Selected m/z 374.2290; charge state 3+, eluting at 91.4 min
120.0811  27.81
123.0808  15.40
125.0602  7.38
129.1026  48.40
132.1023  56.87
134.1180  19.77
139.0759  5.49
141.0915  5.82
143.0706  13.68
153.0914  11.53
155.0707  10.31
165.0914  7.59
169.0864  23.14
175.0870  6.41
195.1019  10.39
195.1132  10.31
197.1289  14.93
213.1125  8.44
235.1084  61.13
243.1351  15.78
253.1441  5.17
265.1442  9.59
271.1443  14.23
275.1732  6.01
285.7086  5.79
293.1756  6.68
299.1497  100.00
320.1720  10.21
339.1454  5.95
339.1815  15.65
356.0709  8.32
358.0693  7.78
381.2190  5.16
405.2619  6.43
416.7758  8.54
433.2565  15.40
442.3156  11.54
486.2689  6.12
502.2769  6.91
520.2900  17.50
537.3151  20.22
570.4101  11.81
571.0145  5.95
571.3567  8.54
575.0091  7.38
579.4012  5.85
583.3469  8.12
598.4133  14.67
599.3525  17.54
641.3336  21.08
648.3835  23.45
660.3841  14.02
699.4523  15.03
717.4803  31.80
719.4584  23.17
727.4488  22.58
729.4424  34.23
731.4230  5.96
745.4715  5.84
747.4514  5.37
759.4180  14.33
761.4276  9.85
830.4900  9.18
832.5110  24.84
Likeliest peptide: RYLSKVLEL
Reliability: 0.99
Modified residues: none | Elemental formula: C52H89N13O14 | Explained intensity: 21% | From protein: UPF0235 protein C15orf40 (C15orf40, Q8WUR7) | Position in protein: 105-113 | Measured neutral mass: 1119.665 Da | Residues whose order the peaks leave open: R1-Y2, L7-E8
Annotation:
120.0811  27.81 = ?
123.0808  15.40 = ?
125.0602  7.38 = ?
129.1026  48.40 = ?
132.1023  56.87 = y1
134.1180  19.77 = ?
139.0759  5.49 = ?
141.0915  5.82 = ?
143.0706  13.68 = ?
153.0914  11.53 = ?
155.0707  10.31 = ?
165.0914  7.59 = ?
169.0864  23.14 = ?
175.0870  6.41 = ?
195.1019  10.39 = ?
195.1132  10.31 = ?
197.1289  14.93 = ?
213.1125  8.44 = ?
235.1084  61.13 = ?
243.1351  15.78 = y2-H2O
253.1441  5.17 = ?
265.1442  9.59 = ?
271.1443  14.23 = ?
275.1732  6.01 = ?
285.7086  5.79 = ?
293.1756  6.68 = ?
299.1497  100.00 = ?
320.1720  10.21 = b2
339.1454  5.95 = ?
339.1815  15.65 = ?
356.0709  8.32 = ?
358.0693  7.78 = ?
381.2190  5.16 = ?
405.2619  6.43 = a3
416.7758  8.54 = ?
433.2565  15.40 = b3
442.3156  11.54 = ?
486.2689  6.12 = ?
502.2769  6.91 = b4-H2O
520.2900  17.50 = b4
537.3151  20.22 = ?
570.4101  11.81 = ?
571.0145  5.95 = ?
571.3567  8.54 = ?
575.0091  7.38 = ?
579.4012  5.85 = ?
583.3469  8.12 = ?
598.4133  14.67 = ?
599.3525  17.54 = ?
641.3336  21.08 = ?
648.3835  23.45 = b5
660.3841  14.02 = ?
699.4523  15.03 = ?
717.4803  31.80 = ?
719.4584  23.17 = a6
727.4488  22.58 = ?
729.4424  34.23 = b6-H2O
731.4230  5.96 = ?
745.4715  5.84 = ?
747.4514  5.37 = b6
759.4180  14.33 = ?
761.4276  9.85 = ?
830.4900  9.18 = ?
832.5110  24.84 = ?

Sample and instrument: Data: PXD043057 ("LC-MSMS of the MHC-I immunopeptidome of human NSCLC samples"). The biological material was derived from Homo sapiens. Sample conditions: material: lung tumor tissue; clinical group: non-small cell lung carcinoma; extract: MHC class I immunoprecipitation (W6/32), eluted peptides. The peptides were not produced by a protease digestion step. Recorded on orbitrap.